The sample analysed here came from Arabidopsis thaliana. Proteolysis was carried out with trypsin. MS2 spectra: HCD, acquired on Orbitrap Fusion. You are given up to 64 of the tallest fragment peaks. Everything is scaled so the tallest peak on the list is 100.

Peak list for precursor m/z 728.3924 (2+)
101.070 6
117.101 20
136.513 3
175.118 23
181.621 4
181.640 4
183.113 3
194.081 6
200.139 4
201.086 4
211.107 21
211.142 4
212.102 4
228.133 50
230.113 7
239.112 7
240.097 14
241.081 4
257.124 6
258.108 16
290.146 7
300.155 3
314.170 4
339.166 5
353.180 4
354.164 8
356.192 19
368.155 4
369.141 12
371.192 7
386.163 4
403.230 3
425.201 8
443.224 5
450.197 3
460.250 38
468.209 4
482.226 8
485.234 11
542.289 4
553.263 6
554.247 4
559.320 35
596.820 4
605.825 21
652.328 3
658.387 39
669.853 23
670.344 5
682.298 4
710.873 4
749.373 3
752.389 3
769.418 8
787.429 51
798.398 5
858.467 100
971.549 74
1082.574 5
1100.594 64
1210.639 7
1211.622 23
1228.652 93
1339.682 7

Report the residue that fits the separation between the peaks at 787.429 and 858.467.
The observed gap, 71.038, agrees with the residue mass of alanine (A), 71.037.

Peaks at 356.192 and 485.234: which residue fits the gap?
Here the gap is 129.042, a match for glutamate (E) with its residue mass of 129.043.

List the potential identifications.
* VQQELAEVVGLDR | 0.99

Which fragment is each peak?
y1+ at 175.12, y2+ at 290.15, y3+ at 403.23, y4+ at 460.25, y5+ at 559.32, y6+ at 658.39, y7+ at 787.43, y8+ at 858.47, y9+ at 971.55, y10+ at 1100.59, y11+ at 1228.65, b2+ at 228.13, b3+ at 356.19, b4+ at 485.23, b7+ at 798.40, y4-NH3+ at 443.22, y5-NH3+ at 542.29, y7-H2O+ at 769.42, y10-H2O+ at 1082.57, y11-H2O+ at 1210.64, y11-NH3+ at 1211.62, y11-H2O++ at 605.83, y12-NH3+ at 1339.68, y12-H2O++ at 669.85, y12-NH3++ at 670.34, b2-NH3+ at 211.11, b3-NH3+ at 339.17, b4-NH3+ at 468.21, b6-NH3+ at 652.33, a2+ at 200.14, internal AE at 201.09, internal QE-CO at 230.11, internal QE-H2O at 240.10, internal QQ at 257.12, internal QE at 258.11, internal AEV at 300.16, internal ELA at 314.17, internal QEL-H2O at 353.18, internal QEL at 371.19, immonium Q at 101.07

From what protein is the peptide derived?
Cytochrome P450 84A1 (CYP84A1, Q42600), residues 345 to 357 (shared; other genes: 2).

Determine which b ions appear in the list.
b2, b3, b4 and b7.